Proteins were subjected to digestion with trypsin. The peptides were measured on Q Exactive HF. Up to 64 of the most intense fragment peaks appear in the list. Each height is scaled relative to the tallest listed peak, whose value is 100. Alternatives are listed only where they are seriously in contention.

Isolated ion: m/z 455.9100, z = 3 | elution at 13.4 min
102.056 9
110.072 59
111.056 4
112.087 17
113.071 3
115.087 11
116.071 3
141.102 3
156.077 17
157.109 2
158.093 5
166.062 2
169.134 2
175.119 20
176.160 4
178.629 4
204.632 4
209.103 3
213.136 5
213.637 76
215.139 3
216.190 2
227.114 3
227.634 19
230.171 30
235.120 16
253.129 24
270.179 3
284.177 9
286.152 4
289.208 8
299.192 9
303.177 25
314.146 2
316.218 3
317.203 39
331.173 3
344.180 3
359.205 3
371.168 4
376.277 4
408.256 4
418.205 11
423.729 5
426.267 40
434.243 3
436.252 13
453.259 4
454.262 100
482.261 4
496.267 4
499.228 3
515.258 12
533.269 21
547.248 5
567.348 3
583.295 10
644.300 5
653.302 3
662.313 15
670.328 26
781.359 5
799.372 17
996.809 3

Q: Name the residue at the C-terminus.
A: H, that is, histidine.

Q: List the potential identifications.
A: (+229.16)-SHLESSSRPH (firm)

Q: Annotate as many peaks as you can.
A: 454.26 [b2] | 110.07 [imm(H)] | 426.27 [a2] | 317.20 [b1] | 230.17 [intact tag] | 670.33 [y6] | 253.13 [y2] | 227.63 [b2^2] | 156.08 [y1] | 112.09 [imm(R-NH3)] | 799.37 [y7] | 235.12 [y2-H2O] | 436.25 [b2-H2O] | 418.21 [internal SSSR] | 583.30 [y5] | 102.06 [imm(E)] | 284.18 [b3^2] | 289.21 [a1] | 781.36 [y7-H2O] | 496.27 [y4] | 567.35 [b3] | 653.30 [y6-NH3] | 331.17 [internal SSR]

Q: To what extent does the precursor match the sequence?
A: With a calculated m/z of 455.9073, the error comes to +6.0 ppm.

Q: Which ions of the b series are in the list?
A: b1, b2 and b3.

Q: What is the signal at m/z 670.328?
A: The peak at m/z 670.328 is the ion y6, which here means the last 6 residues (SSSRPH), charge 1+.

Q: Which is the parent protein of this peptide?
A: Uridine-cytidine kinase 1 (Uck1, P52623), residues 268 to 277.